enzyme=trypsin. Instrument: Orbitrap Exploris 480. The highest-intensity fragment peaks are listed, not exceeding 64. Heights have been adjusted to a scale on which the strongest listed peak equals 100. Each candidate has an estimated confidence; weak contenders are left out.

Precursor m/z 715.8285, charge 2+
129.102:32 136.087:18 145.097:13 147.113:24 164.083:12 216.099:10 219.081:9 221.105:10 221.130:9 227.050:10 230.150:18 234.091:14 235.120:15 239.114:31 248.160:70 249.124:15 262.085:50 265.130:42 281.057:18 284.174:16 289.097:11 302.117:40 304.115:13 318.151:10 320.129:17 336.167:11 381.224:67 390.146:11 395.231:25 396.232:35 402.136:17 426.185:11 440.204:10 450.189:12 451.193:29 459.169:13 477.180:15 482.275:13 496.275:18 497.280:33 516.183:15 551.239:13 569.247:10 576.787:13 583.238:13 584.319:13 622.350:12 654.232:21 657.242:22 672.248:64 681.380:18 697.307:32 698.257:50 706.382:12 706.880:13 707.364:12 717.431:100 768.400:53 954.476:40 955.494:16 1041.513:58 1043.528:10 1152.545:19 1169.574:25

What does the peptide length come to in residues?
12 residues.

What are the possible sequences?
#1 TC(+57.02)QSWSAQTPHK, near certain, 99%

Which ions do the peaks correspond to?
129.10 [y1-H2O]; 147.11 [y1]; 234.09 [a2]; 262.09 [b2]; 284.17 [y2]; 336.17 [int TPH]; 381.22 [y3]; 390.15 [b3]; 459.17 [b4-H2O]; 477.18 [b4]; 482.28 [y4]; 681.38 [y6]; 768.40 [y7]; 954.48 [y8]; 1041.51 [y9]; 1152.55 [y10-NH3]; 1169.57 [y10]